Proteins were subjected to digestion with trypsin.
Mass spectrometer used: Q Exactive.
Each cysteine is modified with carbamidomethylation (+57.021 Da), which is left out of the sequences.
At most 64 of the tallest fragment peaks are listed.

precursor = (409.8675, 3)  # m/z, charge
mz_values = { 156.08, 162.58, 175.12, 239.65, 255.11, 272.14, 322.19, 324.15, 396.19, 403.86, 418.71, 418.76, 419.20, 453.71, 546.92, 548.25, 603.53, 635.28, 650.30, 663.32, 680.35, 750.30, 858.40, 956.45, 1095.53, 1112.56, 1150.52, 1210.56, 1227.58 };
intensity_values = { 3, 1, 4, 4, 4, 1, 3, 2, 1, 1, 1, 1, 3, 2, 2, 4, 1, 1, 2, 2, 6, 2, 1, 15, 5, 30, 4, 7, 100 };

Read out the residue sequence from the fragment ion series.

From precursor m/z 409.8675 and charge 3+, the neutral mass comes to 1226.581 Da.

y ladder (C-terminus first), start = water + proton (19.018):
y1 175.12: +156.10 = R
y2 322.19: +147.07 = F
y? 680.35: +358.16 = a gap (residues unknown)
y? 956.45: +276.10 = a gap, perhaps E + F
y? 1112.56: +156.11 = R
Step from the last y ion to MH+: 115.03 = D

The b series goes from the N-terminus, and its starting value is a proton (1.007):
b2 272.14: +271.13 = a gap, perhaps D + R
b3 419.20: +147.06 = F
b4 548.25: +129.05 = E
b5 635.28: +87.03 = S
b6 750.30: +115.02 = D
(MH+ - H2O) less the final b ion: 459.28 = a gap (residues unknown)

From b 750.30, y 322.19 and the neutral mass: 156.11 = R

Result: DRFESDRFR, 1226.579 Da (calculated).

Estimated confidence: very strong
Fragment assignments: {"175.12": "y1", "322.19": "y2", "239.65": "y3^2", "680.35": "y5", "956.45": "y7", "1112.56": "y8", "272.14": "b2", "419.20": "b3", "548.25": "b4", "635.28": "b5", "750.30": "b6", "453.71": "b7^2", "663.32": "y5-17", "396.19": "y6-18^2", "1095.53": "y8-17", "255.11": "b2-17", "403.86": "precursor-18^3", "1227.58": "precursor"}